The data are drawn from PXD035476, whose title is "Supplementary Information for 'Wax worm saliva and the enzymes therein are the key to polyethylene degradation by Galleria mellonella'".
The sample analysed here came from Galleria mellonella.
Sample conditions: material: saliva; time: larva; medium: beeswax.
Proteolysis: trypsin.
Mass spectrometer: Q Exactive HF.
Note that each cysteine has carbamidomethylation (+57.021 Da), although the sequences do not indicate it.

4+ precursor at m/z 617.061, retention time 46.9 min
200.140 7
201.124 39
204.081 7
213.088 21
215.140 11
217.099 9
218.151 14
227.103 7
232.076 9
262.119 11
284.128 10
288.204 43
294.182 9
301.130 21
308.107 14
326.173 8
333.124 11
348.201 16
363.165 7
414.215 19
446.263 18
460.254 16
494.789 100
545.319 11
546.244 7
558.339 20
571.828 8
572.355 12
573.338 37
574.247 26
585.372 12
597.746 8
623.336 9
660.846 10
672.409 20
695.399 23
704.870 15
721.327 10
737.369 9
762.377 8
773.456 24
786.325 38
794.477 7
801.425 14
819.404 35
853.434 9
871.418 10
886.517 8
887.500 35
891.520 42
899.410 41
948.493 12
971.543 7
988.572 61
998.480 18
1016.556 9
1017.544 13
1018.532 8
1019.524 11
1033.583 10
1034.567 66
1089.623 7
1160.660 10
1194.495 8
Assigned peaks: int CA-CO (204.081); int PD (213.088); int CA (232.076); int PPV (294.182); b2+ (301.130); int FC (308.107); int PDI (326.173); int CAT (333.124); y6++ (348.201); b3+ (414.215); y8++ (446.263); y9++ (494.789); y10++ (545.319); y5+ (558.339); y11-H2O++ (571.828); b4+ (574.247); y12++ (660.846); y6+ (695.399); b6+ (786.325); a7+ (871.418); y8+ (891.520); b7+ (899.410); y9-NH3+ (971.543); y9+ (988.572); b8+ (998.480); y10+ (1089.623); y11+ (1160.660)
Candidate: YHLCPDIVFCATPPVHGNLVR
Confidence in the match: 99%
Alternatives: nothing close
Modified residues: only the fixed ones; Chemical formula: C111H169N31O29S2; Intensity explained: 50%; Bonds covered: 13 of 20; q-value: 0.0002; Organism: Galleria mellonella